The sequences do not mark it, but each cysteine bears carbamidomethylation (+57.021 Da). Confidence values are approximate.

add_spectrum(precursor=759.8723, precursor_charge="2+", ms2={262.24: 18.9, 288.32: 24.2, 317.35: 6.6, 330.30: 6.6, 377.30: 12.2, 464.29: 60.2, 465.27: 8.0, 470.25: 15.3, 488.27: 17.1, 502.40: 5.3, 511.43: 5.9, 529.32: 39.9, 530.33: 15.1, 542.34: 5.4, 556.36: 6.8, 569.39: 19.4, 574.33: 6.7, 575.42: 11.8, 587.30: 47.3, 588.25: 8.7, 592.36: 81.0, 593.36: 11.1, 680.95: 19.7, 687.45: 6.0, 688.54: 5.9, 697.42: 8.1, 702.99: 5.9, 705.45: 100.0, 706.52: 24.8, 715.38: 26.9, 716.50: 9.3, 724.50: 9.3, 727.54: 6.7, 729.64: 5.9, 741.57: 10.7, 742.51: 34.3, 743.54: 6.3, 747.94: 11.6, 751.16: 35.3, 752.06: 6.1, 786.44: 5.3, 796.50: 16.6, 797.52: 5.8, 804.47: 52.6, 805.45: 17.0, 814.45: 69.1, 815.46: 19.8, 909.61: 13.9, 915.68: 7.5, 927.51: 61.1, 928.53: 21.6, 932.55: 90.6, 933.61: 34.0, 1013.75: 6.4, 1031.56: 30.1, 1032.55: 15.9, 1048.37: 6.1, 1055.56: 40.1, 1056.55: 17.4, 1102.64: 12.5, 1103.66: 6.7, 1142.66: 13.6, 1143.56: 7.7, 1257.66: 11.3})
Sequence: SAEEAVQVIQSDSR
Reliability: 0.99
Modified residues: none | Chemical formula: C61H103N19O26 | Mass error: -1.4 ppm | Backbone bonds with an ion: 11 of 13 | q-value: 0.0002 | Residues the ladder does not order: S1-A2, S13-R14
Peaks accounted for:
262.24: y2
377.30: y3
464.29: y4
592.36: y5
705.45: y6
804.47: y7
932.55: y8
1031.56: y9
1102.64: y10
680.95: y12²⁺
288.32: b3
488.27: b5
587.30: b6
715.38: b7
814.45: b8
927.51: b9
1055.56: b10
1142.66: b11
1257.66: b12
574.33: y5-H2O
470.25: b5-H2O
569.39: b6-H2O
697.42: b7-H2O
796.50: b8-H2O
909.61: b9-H2O
751.16: prec-H2O²⁺
465.27: y4+i
588.25: b6+i
593.36: y5+i
706.52: y6+i
716.50: b7+i
805.45: y7+i
815.46: b8+i
928.53: b9+i
933.61: y8+i
1032.55: y9+i
1056.55: b10+i
1103.66: y10+i
1143.56: b11+i

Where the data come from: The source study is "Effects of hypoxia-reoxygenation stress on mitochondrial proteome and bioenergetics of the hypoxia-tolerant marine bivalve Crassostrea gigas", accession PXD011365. The sample material stems from Magallana gigas. Sample conditions: material: gill mitochondria; extract: phosphoprotein-enriched mitochondrial proteins. Proteolytic enzyme: trypsin. Fragment tolerance: 0.5 m/z.